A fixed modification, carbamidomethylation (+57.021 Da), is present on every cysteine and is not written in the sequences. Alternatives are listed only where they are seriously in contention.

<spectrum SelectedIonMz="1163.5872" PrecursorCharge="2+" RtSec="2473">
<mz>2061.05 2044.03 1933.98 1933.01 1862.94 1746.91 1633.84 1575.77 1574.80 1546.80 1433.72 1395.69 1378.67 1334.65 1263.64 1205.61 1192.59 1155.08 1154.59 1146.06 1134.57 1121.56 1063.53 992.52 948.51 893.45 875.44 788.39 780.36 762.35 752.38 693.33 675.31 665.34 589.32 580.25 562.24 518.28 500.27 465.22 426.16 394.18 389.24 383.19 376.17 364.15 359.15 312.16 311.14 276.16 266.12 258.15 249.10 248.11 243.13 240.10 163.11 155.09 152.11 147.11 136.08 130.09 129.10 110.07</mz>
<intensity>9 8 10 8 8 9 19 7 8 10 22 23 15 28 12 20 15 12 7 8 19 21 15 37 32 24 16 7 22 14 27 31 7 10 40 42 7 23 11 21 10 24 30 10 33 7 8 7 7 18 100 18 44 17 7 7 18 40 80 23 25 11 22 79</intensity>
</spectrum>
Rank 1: HQQADLSLVEAADK[Crotonyl]YAELEK
Confidence: confident
Alternatives: none found
Modified residues: crotonylation on K14
Elemental formula: C102H160N26O36
Error: +4.7 ppm
Bond coverage: 18 of 19
Taxon: Escherichia coli
Measured neutral mass: 2325.160 Da
Order not shown by the fragments: H1-Q2
Peaks accounted for:
- 147.11: y1
- 276.16: y2
- 389.24: y3
- 518.28: y4
- 589.32: y5
- 752.38: y6
- 948.51: y7
- 1063.53: y8
- 1134.57: y9
- 1205.61: y10
- 1334.65: y11
- 1433.72: y12
- 1546.80: y13
- 1633.84: y14
- 1746.91: y15
- 2061.05: y18
- 266.12: b2
- 394.18: b3
- 465.22: b4
- 580.25: b5
- 693.33: b6
- 780.36: b7
- 893.45: b8
- 992.52: b9
- 1121.56: b10
- 1192.59: b11
- 1263.64: b12
- 1378.67: b13
- 1574.80: b14
- 129.10: y1-H2O
- 130.09: y1-NH3
- 258.15: y2-H2O
- 500.27: y4-H2O
- 2044.03: y18-NH3
- 248.11: b2-H2O
- 249.10: b2-NH3
- 376.17: b3-H2O
- 562.24: b5-H2O
- 762.35: b7-H2O
- 875.44: b8-H2O
- 665.34: a6
- 1154.59: parent-H2O++
- 1155.08: parent-NH3++
- 243.13: EL internal
- 312.16: DK[Crotonyl] internal
- 364.15: YAE internal
- 383.19: ADK[Crotonyl] internal
- 110.07: imm(H)
- 136.08: imm(Y)

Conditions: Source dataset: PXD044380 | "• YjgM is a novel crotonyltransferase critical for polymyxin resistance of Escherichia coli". The sample analysed here came from Escherichia coli. Sample conditions: material: whole-cell protein; genotype: wild type; extract: crotonyl-lysine peptide enrichment. Digested with trypsin. Precursors were fragmented using HCD; instrument: Q Exactive.